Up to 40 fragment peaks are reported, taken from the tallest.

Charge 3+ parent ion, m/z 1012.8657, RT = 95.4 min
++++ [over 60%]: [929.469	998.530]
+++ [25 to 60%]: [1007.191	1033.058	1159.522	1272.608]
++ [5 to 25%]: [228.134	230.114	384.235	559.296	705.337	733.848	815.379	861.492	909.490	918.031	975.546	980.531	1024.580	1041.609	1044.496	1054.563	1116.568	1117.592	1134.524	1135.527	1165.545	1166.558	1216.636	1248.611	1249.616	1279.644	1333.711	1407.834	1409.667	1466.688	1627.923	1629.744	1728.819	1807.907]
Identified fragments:
929.469 → y8
1044.496 → y9
1159.522 → y10
1272.608 → y11
1409.667 → y12
705.337 → y12++
1466.688 → y13
733.848 → y13++
1629.744 → y14
815.379 → y14++
1728.819 → y15
228.134 → b2
384.235 → b3
1024.580 → b9
1407.834 → b12
1627.923 → b14
1054.563 → b18++
1007.191 → p-NH3+++
Likeliest peptide: LNRPLTLSEK(+43.01)IVYGHLDDPASQEIER (low, 40%); something else (low, 60%)

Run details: Derived from Homo sapiens. Recorded for this sample: strain: SH-SY5Y; material: cells; genotype: stably expressing Tau minigene; treatment: GAPDH mRNA probe pull-down (control); extract: RNA antisense purification after UV crosslinking. Digestion enzyme: trypsin. For these measurements the instrument was Q Exactive HF and fragmentation was done by HCD.